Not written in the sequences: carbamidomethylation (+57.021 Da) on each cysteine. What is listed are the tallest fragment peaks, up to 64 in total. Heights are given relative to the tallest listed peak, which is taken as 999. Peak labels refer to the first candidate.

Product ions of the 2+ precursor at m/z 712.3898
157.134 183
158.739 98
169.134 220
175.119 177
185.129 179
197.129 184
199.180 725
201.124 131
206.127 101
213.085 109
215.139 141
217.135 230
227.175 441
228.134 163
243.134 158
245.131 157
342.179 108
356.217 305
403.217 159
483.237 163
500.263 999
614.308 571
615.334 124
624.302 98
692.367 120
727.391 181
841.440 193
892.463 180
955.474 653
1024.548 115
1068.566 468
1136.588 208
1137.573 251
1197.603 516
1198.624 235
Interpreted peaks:
y1: 175.119
y3: 403.217
y4: 500.263
y5: 614.308
y6: 727.391
y7: 841.440
y8: 955.474
y9: 1068.566
y10: 1197.603
b2: 227.175
b3: 356.217
y4-NH3: 483.237
a2: 199.180
internal LE-CO: 215.139
internal LN: 228.134
internal LE: 243.134
internal LNN: 342.179
Top candidate: LLELNNINPPMR (almost certain, 99%)
Formula: C62H106N18O18S | Theoretical neutral mass: 1422.7653 Da | Mass error: -0.2 ppm | Intensity explained: 68% | Bond coverage: 9 of 11 | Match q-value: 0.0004 | Organism: Cupriavidus metallidurans | Observed mass: 1422.765 Da | Peptide ends: one end was not made by the enzyme | Residues the ladder does not order: P10-M11

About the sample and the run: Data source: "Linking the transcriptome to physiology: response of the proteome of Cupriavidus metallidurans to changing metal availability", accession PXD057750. The specimen is from Cupriavidus metallidurans CH34. Sample details: medium: Tris-buffered mineral salt medium with sodium gluconate. The digesting enzyme was trypsin. Acquisition details: instrument Orbitrap Exploris 480, fragmentation HCD.